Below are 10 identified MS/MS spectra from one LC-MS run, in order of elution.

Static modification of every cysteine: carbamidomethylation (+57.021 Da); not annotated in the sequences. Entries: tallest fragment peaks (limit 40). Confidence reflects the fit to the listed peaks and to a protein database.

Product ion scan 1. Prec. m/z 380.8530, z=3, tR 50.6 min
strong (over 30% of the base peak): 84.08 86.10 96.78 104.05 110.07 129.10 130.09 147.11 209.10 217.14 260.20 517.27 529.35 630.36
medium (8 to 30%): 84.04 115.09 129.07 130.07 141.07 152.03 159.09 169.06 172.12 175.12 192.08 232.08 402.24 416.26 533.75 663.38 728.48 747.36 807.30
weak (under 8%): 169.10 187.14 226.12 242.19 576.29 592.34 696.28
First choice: GQAHWEGDIK
P(correct): 90%
Lower-ranked matches: none found
PTMs: none | Theoretical neutral mass: 1139.5360 Da | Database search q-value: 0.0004
Interpreted peaks:
immonium E-H2O 84.04
immonium K-NH3 84.08
immonium L/I 86.10
immonium H 110.07
y1-H2O 129.10
y1-NH3 130.09
y1 147.11
immonium W 159.09
b2-NH3 169.06
y2-H2O 242.19
y2 260.20
y9-NH3++ 533.75
y6 747.36

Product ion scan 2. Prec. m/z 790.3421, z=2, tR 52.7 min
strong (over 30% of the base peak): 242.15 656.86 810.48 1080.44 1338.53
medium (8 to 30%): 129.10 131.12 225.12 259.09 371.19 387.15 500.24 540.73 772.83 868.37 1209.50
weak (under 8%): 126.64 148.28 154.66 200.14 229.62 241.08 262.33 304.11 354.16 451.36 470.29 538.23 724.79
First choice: IQEEPDGCLSGSCK
P(correct): 90%
Lower-ranked matches: none found
PTMs: only the fixed ones | Theoretical neutral mass: 1578.6654 Da | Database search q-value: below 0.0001
Interpreted peaks:
y1-H2O 129.10
b2-NH3 225.12
internal EE-H2O 241.08
b2 242.15
internal EE 259.09
b3-NH3 354.16
b3 371.19
internal QEE 387.15
b4 500.24
y5 538.23
y10++ 540.73
y13-H2O++ 724.79
y8 868.37
y10 1080.44
y11 1209.50
y12 1338.53

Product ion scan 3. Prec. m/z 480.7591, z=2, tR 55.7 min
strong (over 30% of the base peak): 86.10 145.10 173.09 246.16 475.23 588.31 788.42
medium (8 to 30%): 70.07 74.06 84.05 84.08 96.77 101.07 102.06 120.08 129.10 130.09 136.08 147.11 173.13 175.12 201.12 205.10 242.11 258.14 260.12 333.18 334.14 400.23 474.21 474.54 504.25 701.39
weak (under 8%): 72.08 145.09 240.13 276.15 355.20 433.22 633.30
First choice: TASLINDAR
P(correct): 99%
Lower-ranked matches: none found
PTMs: none | Theoretical neutral mass: 959.5036 Da | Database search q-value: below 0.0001
Interpreted peaks:
a1 74.06
immonium L/I 86.10
a2 145.10
b2 173.09
internal SL-CO 173.13
y1 175.12
internal SL 201.12
b3-H2O 242.11
y2 246.16
b3 260.12
b4-H2O 355.20
y4 475.23
y5 588.31
y6 701.39
y7 788.42
Likely interfering peptide: RFEAEQYDPQR (3+, m/z 480.23): y3 400.23, b3 433.22, b4 504.25, b5 633.30

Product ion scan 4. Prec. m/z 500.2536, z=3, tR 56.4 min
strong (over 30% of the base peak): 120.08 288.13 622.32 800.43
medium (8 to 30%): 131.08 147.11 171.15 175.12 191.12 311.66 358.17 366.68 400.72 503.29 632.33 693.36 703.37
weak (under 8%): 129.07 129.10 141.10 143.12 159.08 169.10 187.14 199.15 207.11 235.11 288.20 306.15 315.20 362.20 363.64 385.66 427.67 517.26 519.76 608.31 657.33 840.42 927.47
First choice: VVADDQAPAEQSLR
P(correct): 99%
Lower-ranked matches: none found
PTMs: none | Theoretical neutral mass: 1497.7423 Da | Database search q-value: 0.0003
Interpreted peaks:
a2 171.15
y1 175.12
b2 199.15
y2 288.20
y7++ 400.72
y4 503.29
y5 632.33
y6 703.37
y7 800.43

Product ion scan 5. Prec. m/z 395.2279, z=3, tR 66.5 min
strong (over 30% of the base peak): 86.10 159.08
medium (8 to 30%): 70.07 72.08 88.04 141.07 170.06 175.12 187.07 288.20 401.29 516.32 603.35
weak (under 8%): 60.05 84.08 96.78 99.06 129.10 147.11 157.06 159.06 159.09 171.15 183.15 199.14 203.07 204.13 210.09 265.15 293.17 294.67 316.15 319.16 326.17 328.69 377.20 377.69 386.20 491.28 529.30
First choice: VVNTLGAPIDGK
P(correct): 90%
Lower-ranked matches: none found
PTMs: none | Theoretical neutral mass: 1182.6608 Da | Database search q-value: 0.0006
Interpreted peaks:
immonium P 70.07
immonium V 72.08
immonium K-NH3 84.08
immonium L/I 86.10
immonium D 88.04
y1-H2O 129.10
y1 147.11
a2 171.15
b2 199.14
y2 204.13
y5++ 265.15
y3 319.16
internal PID 326.17
internal NTLG 386.20
y5 529.30

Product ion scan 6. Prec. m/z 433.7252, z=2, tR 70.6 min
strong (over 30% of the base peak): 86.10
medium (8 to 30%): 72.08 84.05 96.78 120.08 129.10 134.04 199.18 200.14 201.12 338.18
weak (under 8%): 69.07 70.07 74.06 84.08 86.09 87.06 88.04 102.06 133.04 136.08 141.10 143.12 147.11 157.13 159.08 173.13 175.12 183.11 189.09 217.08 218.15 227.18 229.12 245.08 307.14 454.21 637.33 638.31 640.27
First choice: LLADFCK
P(correct): 90%
Lower-ranked matches: none found
PTMs: only the fixed ones | Theoretical neutral mass: 865.4368 Da | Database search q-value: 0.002
Interpreted peaks:
immonium K-NH3 84.08
immonium L/I 86.10
immonium D 88.04
immonium F 120.08
y1-H2O 129.10
immonium C(cam) 133.04
y1 147.11
a2 199.18
b2 227.18
y2 307.14
y3 454.21
y5 640.27

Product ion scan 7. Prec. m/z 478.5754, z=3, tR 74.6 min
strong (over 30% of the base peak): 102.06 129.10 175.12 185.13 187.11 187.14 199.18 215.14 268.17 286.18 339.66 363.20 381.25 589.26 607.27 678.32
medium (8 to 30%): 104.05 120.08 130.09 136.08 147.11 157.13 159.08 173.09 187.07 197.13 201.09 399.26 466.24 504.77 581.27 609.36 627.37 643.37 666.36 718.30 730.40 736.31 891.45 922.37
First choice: LATIIDAEEDSTR
P(correct): 99%
Lower-ranked matches: none found
PTMs: none | Theoretical neutral mass: 1432.7046 Da | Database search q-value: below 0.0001
Interpreted peaks:
immonium E 102.06
a2 157.13
internal DA-CO 159.08
internal AT 173.09
y1 175.12
b2 185.13
internal DA 187.07
internal TI-CO 187.14
internal TI-H2O 197.13
internal AE 201.09
internal TI 215.14
b3-H2O 268.17
b3 286.18
y3 363.20
b4-H2O 381.25
b4 399.26
y5-H2O 589.26
y5 607.27
b6-H2O 609.36
b6 627.37
y6-H2O 718.30
y6 736.31
y8 922.37

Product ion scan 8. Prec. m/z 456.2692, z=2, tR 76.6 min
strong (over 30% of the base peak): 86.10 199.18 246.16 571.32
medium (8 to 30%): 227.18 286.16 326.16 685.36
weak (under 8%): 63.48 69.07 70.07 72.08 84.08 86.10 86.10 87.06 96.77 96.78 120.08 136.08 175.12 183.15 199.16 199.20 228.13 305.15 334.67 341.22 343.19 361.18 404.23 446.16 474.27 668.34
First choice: ILNPLDAR
P(correct): 99%
Lower-ranked matches: none found
PTMs: none | Theoretical neutral mass: 910.5236 Da | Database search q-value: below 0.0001
Interpreted peaks:
immonium P 70.07
immonium L/I 86.10
immonium N 87.06
y1 175.12
a2 199.18
b2 227.18
internal LN 228.13
y2 246.16
y5++ 286.16
y6-NH3++ 334.67
b3 341.22
y6++ 343.19
y3 361.18
y4 474.27
y5 571.32
y6-NH3 668.34
y6 685.36

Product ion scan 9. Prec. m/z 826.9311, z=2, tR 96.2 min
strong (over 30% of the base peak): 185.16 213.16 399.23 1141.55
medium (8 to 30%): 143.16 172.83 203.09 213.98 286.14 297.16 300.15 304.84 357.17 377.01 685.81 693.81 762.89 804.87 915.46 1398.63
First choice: LVADLPESFYTQAAK
P(correct): 90%
Lower-ranked matches: none found
PTMs: none | Theoretical neutral mass: 1651.8457 Da | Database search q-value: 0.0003
Interpreted peaks:
a2 185.16
b2 213.16
internal VAD 286.14
b4 399.23
y8 915.46
y10 1141.55

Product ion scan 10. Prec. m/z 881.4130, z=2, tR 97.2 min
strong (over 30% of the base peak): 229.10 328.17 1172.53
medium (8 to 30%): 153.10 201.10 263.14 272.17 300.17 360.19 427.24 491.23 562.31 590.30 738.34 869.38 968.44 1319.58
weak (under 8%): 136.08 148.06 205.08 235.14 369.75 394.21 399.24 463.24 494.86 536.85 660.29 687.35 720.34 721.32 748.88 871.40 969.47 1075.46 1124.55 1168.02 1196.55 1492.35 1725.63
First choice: VYPMVPPGAANTEMVGE
P(correct): 90%
Lower-ranked matches: none found
PTMs: none | Theoretical neutral mass: 1760.8113 Da | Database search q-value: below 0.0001
Interpreted peaks:
immonium Y 136.08
y1 148.06
y2 205.08
a2 235.14
b2 263.14
internal PMV 328.17
b3 360.19
internal PPGAA 394.21
b4 491.23
a5 562.31
b5 590.30
b6 687.35
y11 1075.46
y12 1172.53

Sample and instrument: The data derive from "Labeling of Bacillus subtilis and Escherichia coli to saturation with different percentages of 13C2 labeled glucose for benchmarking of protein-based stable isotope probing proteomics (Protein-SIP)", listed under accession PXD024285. Species listed for the study: Escherichia coli and Bacillus subtilis subsp. subtilis 6051-HGW. Cell pellets lysed in SDS/DTT buffer at 95 °C, FASP tryptic digestion; 400-800 ng peptides on C18 precolumn and 50 cm PepMap C18 column, 140 min gradient, Q Exactive Plus, MS1 resolution 70,000, data-dependent MS/MS. Enzyme used for proteolysis: trypsin. How were the spectra acquired? On Q Exactive Plus, using HCD.